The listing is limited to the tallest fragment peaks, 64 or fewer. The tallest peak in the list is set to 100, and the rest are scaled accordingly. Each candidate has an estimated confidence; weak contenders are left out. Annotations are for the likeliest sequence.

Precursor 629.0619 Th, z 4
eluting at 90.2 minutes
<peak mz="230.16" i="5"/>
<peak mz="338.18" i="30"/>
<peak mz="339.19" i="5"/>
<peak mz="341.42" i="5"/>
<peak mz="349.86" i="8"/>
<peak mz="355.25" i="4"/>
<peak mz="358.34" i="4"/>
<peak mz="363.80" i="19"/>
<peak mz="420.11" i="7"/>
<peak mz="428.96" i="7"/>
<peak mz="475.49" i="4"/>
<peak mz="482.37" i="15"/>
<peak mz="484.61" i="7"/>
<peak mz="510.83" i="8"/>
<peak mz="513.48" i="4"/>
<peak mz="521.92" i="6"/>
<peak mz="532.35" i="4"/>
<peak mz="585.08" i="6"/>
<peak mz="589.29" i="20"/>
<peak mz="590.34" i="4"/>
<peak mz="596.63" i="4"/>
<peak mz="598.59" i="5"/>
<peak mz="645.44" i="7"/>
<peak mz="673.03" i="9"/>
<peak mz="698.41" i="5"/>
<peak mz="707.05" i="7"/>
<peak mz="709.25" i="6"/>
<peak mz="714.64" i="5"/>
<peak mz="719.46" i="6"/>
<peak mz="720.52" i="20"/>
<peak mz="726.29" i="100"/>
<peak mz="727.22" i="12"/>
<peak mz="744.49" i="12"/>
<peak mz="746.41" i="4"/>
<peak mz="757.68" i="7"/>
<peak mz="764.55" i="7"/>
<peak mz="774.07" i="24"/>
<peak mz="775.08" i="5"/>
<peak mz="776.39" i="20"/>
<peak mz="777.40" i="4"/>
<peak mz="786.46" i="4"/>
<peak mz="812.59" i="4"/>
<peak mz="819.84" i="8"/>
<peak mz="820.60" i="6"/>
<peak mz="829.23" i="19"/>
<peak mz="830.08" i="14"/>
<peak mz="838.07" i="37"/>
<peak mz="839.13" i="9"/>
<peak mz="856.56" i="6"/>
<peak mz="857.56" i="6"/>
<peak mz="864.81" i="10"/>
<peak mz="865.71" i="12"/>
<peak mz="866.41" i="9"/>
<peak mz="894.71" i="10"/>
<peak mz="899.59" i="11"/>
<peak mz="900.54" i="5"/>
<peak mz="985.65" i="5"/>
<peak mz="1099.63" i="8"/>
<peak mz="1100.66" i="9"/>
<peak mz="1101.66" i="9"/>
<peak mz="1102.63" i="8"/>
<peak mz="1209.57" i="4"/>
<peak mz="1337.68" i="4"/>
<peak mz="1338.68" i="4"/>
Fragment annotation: y2+ at 338.18; b4++ at 363.80; b3+ at 589.29; b3+ isotope at 590.34; y8++ at 673.03; b10++ at 707.05; b4-NH3+ at 709.25; b4+ at 726.29; b4+ isotope at 727.22; y10++ at 774.07; y11-H2O++ or y11-NH3++ at 829.23; y11++ at 838.07; y12++ at 894.71
Best hit: (tmt)-NMNHIQSDNEYK(tmt)QDYR
Match confidence: secure, 99%
Modifications: a TMT 6/10/11-plex tag on the N-terminus and a TMT 6/10/11-plex tag on K12 | Intensity explained: 45% | Bond coverage: 7 of 15 | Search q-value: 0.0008 | Protein: Nebulin (Neb, A0A571BF58) | Position in protein: 2153-2168 | Protein's organism: Mus musculus | Observed mass: 2512.218 Da | Residues the ladder does not order: N1-N3, S7-D8, N9-E10, Y11-D14, Y15-R16

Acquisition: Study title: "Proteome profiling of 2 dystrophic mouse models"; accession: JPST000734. Organism of origin: Mus musculus. Conditions of this sample: strain: C57BL/6 background; material: tibialis anterior muscle; health: mixed: healthy and Duchenne muscular dystrophy models; time: 16 weeks of age; multiplexed genotypes: wild type, mdx, mdx52 (3 mice each). Protein cleavage by trypsin. Data were collected with CID fragmentation on Q Exactive. Fragments were measured at unit resolution, so match them within 0.5 m/z.